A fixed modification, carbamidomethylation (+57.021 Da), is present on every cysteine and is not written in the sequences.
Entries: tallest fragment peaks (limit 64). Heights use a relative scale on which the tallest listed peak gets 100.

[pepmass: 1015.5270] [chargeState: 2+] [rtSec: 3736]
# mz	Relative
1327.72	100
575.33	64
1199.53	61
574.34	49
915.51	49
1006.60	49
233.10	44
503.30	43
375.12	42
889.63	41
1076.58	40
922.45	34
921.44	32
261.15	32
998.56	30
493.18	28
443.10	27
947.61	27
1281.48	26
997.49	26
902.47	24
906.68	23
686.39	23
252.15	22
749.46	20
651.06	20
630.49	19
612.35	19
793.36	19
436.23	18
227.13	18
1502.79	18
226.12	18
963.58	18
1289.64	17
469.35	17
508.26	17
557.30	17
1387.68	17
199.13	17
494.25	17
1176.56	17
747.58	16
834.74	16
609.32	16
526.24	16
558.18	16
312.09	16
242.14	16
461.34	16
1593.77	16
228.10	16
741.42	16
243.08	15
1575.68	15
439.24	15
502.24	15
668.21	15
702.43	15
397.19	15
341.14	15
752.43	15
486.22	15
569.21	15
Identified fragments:
- 252.15: y(2) +PK(+8)
- 436.23: y(4) +AL
- 749.46: y(7) +TLV
- 1327.72: y(12)
- 915.51: y(16)++
- 461.34: b(4)
- 575.33: b(5) +N
- 1281.48: b(11)
- 630.49: y(6)-H2O
- 557.30: b(5)-H2O
- 686.39: b(6)-NH3
- 1006.60: precursor-H2O++
Peptide: SLPYNQPGTCYTLVALPK(+8) [medium]
Measured neutral mass: 2029.039 Da

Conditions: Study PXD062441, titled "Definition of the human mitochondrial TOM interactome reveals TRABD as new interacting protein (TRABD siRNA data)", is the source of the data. Species sampled: Homo sapiens. The sample: strain: HEK293 Flp-In T-REx; material: whole cell lysate; medium: SILAC DMEM high glucose with 10% dialyzed FBS; time: 72 h after siRNA transfection; silac mix: TRABD siRNA versus non-targeting siRNA. Digestion enzyme: trypsin. Which instrument and fragmentation? Orbitrap Ascend and HCD. Low-resolution MS/MS; allow 0.5 m/z on fragment masses.